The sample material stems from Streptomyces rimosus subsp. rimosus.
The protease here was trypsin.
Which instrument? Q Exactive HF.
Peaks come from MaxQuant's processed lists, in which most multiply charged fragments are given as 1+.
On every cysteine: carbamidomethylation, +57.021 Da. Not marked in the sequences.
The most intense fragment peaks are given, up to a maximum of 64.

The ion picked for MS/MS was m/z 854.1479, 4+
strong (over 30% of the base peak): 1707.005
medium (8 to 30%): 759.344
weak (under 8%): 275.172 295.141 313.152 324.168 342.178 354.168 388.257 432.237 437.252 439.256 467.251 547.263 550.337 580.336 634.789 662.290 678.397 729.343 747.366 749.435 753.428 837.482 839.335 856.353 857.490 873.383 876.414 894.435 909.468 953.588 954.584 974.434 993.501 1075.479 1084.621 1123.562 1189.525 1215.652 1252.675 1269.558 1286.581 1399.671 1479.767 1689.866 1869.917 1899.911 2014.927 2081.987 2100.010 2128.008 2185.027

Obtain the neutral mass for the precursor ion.
3412.562 Da, obtained as 4 × (m/z − 1.00728).

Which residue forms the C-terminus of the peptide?
Arginine [R].

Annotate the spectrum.
y(3) +WAR = 432.237 | y(4) +D = 547.263 | y(5) +D = 662.290 | y(6) +P = 759.344 | y(7) +N = 873.383 | y(8) +T = 974.434 | y(9) +T = 1075.479 | y(10) +N = 1189.525 | y(11) +P = 1286.581 | b(3) +VSH = 324.168 | b(4) +L = 437.252 | b(5) +L = 550.337 | b(6) +Q = 678.397 | b(7) +A = 749.435 | b(8) +C = 909.468 | b(10) +VD = 1123.562 | b(12) +EF = 1399.671 | b(16) = 1899.911 | b(17) +D = 2014.927 | b(18) +L = 2128.008 | y(7)-17 = 856.353 | y(11)-17 = 1269.558 | y(11)-18^2+ = 634.789 | a(18) = 2100.010 | int(PNT-18) = 295.141 | int(PNT) = 313.152

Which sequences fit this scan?
VSHLLQACVDEFKENEDLPNTTNPDDWAR (99%)

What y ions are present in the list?
y3, y4, y5, y6, y7, y8, y9, y10 and y11.

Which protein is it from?
AAA ATPase forming ring-shaped complexes (arc, A0ABY3ZAC1), residues 522 to 550.

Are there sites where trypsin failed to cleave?
1 (after K13).